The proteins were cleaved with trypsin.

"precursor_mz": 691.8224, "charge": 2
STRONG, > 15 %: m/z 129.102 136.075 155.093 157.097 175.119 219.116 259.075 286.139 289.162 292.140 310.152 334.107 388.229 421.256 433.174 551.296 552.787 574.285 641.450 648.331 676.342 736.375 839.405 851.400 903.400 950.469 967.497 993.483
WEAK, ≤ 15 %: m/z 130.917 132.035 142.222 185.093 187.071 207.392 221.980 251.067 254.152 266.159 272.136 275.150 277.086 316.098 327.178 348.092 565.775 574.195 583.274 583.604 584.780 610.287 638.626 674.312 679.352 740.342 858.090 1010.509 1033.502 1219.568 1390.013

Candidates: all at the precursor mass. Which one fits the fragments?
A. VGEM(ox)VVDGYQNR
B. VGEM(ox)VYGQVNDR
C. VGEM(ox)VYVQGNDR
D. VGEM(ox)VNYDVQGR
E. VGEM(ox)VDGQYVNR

E: VGEM(ox)VDGQYVNR.

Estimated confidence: near certain
Peaks accounted for: 129.10 is a2, 136.08 is imm(Y), 157.10 is b2, 175.12 is y1, 187.07 is internal GE, 259.08 is internal EM(ox)-18, 272.14 is y2-17, 277.09 is internal EM(ox), 286.14 is b3, 289.16 is y2, 316.10 is internal GEM(ox)-18, 334.11 is internal GEM(ox), 388.23 is y3, 433.17 is b4, 551.30 is y4, 583.27 is b6-64, 679.35 is y5, 736.38 is y6, 851.40 is y7, 950.47 is y8, 1033.50 is y9-64, 1219.57 is y11-64